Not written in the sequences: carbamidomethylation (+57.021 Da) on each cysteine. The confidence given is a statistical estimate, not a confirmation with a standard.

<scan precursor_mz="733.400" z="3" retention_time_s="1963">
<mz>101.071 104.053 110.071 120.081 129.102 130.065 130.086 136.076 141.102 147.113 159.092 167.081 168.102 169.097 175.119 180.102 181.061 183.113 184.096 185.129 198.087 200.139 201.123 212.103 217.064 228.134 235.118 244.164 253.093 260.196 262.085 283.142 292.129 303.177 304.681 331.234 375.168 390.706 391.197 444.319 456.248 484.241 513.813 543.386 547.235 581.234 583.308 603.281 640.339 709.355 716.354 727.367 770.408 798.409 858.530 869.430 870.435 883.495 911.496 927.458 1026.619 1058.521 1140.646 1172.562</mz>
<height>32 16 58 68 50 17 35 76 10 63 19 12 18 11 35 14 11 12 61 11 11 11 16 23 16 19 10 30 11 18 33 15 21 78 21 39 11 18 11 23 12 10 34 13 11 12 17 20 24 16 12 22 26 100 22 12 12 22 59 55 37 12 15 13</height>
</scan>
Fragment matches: y1 (147.113), y2 (260.196), y3 (331.234), y4 (444.319), y5 (543.386), y7 (858.530), y9 (1026.619), y9 2+ (513.813), b6 (640.339), b7 (727.367), b8 (798.409), b9 (911.496), b9 2+ (456.248), b10 (1058.521), b11 (1172.562), y1-H2O (129.102), y1-NH3 (130.086), b3-H2O 2+ (175.119), b7-H2O (709.355), b8-H2O 2+ (390.706), b8-NH3 2+ (391.197), b16-NH3 2+ (869.430), a9 (883.495), int. NPA (283.142), int. IM[Oxidation]N (375.168), int. PASK[Succinyl] (484.241), int. PASK[Succinyl]V (583.308), M immonium (104.053)
Possible sequences:
1. RPISADSAIM[Oxidation]NPASK[Succinyl]VIALK (prob. 99%)
Modified residues: oxidation on M10 and succinylation on K15
Chemical formula: C95H164N26O31S
Calculated mass: 2197.1777 Da
Backbone bonds with an ion: 12 of 19
Measured neutral mass: 2197.178 Da
Order not shown by the fragments: R1-D6, P12-A13, S14-K15

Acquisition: Origin (species): Mus musculus. Conditions of this sample: strain: C57BL/6; material: brain tissue; treatment: sham (saline injection); time: 3 days after surgery; extract: succinyllysine-enriched peptides. Protease for the digest: trypsin. MS2 spectra: HCD, acquired on Q Exactive HF.